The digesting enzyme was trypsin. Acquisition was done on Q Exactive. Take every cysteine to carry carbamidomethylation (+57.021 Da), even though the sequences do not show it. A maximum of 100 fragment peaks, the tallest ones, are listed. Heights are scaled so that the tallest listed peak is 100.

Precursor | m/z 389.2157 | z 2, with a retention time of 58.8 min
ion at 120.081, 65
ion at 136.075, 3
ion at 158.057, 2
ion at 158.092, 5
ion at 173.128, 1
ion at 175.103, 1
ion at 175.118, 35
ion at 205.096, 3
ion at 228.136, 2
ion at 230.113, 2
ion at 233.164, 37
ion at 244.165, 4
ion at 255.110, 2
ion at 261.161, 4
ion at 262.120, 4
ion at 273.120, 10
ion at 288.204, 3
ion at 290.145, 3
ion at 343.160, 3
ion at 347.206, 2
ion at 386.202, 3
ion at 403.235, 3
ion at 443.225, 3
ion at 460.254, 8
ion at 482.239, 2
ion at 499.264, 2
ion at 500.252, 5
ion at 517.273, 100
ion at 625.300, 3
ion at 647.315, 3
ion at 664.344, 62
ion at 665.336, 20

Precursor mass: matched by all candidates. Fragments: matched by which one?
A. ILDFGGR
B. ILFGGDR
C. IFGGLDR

Select C (IFGGLDR). Looking at matched b and y ions, we get 2 for A, 3 for B and 7 for C.

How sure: 99%
Marked peaks:
517.273: y5
120.081: imm F
664.344: y6
233.164: a2
175.118: y1
273.120: y2-NH3
460.254: y4
500.252: y5-NH3
158.092: y1-NH3
261.161: b2
262.120: internal FGG
647.315: y6-NH3
403.235: y3
290.145: y2
443.225: y4-NH3
386.202: y3-NH3
205.096: internal FG
228.136: internal GGL
499.264: y5-H2O